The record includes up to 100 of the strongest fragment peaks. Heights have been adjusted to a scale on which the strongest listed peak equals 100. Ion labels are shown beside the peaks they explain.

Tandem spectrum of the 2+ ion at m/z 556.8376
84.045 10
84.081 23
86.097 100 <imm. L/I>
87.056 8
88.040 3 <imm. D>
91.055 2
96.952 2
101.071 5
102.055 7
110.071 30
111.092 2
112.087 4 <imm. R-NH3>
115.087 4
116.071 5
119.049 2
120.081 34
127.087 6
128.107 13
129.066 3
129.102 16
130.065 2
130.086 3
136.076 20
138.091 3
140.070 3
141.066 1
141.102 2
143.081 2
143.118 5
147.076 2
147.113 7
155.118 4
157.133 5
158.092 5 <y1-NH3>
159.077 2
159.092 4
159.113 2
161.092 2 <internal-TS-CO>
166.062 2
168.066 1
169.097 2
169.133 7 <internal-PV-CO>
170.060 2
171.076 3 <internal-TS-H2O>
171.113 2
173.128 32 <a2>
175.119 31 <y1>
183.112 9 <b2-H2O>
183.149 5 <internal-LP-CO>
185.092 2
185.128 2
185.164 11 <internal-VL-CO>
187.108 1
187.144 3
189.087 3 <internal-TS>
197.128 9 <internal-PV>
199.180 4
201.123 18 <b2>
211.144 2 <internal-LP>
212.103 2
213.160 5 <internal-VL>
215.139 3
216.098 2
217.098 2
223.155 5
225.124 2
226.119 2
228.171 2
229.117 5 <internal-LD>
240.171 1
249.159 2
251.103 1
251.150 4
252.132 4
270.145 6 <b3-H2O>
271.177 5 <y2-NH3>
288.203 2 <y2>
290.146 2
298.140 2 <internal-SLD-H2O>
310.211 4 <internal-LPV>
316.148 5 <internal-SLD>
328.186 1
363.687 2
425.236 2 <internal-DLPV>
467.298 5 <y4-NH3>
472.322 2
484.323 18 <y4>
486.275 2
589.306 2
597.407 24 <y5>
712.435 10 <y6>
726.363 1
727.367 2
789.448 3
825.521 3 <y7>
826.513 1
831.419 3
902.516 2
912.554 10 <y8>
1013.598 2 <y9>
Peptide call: VTSLDLPVLR [firm, 99%]
Modified residues: none | Formula: C50H89N13O15 | Calculated mass: 1111.6601 Da | Precursor error: +0.5 ppm | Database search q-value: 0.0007 | Termini: one end was not made by the enzyme

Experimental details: Cleaved with trypsin. Fragmentation type: HCD.